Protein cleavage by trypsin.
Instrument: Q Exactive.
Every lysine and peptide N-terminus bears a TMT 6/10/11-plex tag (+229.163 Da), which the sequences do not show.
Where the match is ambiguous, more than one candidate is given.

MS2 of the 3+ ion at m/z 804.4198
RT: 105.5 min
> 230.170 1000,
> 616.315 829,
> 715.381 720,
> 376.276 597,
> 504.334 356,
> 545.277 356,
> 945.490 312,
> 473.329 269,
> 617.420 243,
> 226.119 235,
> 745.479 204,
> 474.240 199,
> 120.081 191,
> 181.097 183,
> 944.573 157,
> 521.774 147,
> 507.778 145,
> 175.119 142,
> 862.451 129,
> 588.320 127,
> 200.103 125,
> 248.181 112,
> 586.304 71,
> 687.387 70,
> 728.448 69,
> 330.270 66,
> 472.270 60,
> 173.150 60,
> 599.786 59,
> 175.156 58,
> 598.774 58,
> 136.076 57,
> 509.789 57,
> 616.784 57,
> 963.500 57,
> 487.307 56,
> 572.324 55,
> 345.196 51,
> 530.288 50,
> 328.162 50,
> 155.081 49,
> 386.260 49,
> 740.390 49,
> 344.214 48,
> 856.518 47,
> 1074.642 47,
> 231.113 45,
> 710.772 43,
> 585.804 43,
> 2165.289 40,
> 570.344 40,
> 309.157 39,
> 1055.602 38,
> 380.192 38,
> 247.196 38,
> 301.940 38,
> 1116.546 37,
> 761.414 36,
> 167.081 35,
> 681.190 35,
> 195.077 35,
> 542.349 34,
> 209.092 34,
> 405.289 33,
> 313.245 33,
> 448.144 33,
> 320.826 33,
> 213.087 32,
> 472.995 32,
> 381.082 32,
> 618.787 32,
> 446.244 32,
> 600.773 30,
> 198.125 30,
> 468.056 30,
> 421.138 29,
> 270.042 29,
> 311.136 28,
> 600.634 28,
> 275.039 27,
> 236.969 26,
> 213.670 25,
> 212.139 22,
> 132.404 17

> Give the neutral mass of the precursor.
Mass (neutral) 2410.238 Da, computed as (m/z − 1.00728) × 3.

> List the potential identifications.
DEAAVFT(ph)PQAQAQQLQK
Match probability: 99%

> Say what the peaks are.
376.276  y(1)
504.334  y(2)
617.420  y(3)
745.479  y(4)
944.573  y(6)
345.196  b(1)
474.240  b(2)
545.277  b(3)
616.315  b(4)
715.381  b(5)
862.451  b(6)
487.307  y(2)-NH3
728.448  y(4)-NH3
1055.602  y(7)-NH3
945.490  b(7)-H3PO4
446.244  a(2)
588.320  a(4)
687.387  a(5)
198.125  int PQ-CO
200.103  int QA
226.119  int PQ
328.162  int QAQ
120.081  immonium F
230.170  tag ion

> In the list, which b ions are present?
b1, b2, b3, b4, b5 and b6.

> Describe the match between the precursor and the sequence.
The error is +3.2 ppm, given a calculated m/z of 804.4173.

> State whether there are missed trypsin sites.
None.

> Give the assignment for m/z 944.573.
What appears at m/z 944.573 is y(6), namely the last 6 residues (AQQLQK), charge 1+.